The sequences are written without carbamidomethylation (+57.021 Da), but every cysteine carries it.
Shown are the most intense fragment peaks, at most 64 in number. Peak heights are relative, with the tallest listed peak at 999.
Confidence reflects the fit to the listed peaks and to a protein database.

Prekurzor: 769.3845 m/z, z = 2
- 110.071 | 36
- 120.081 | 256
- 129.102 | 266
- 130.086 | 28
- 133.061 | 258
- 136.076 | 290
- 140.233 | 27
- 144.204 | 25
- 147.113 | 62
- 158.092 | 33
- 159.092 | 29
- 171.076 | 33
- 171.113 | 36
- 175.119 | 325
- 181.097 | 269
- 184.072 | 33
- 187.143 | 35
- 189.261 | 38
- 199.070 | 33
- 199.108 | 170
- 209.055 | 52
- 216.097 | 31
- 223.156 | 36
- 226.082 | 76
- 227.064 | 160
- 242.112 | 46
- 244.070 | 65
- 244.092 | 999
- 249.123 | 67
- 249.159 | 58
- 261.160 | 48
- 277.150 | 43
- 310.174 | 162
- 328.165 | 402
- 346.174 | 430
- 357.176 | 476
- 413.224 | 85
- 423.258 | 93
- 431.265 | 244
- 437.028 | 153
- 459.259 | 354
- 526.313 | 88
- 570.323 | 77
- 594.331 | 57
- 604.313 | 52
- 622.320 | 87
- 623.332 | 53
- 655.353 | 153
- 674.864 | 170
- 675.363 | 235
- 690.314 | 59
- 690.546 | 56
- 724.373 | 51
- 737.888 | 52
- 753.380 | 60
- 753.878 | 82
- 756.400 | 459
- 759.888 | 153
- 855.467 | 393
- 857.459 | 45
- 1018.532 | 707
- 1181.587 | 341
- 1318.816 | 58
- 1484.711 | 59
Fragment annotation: 110.071 -> immonium H, 136.076 -> immonium Y, 158.092 -> y1-NH3+, 175.119 -> y1+, 216.097 -> a2+, 226.082 -> b2-H2O+, 227.064 -> b2-NH3+, 244.092 -> b2+, 357.176 -> b3+, 413.224 -> y3+, 526.313 -> y4+, 655.353 -> y5+, 756.400 -> y6+, 855.467 -> y7+, 1018.532 -> y8+, 1181.587 -> y9+
Best match: DQLYYVTELTHR [firm]
Modified residues: none; Elemental formula: C69H104N18O22; Intensity explained: 47%; Bond coverage: 9 of 11; Order taken from the database: D1-Q2, T10-H11

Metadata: Derived from Homo sapiens. Fragmentation used: HCD.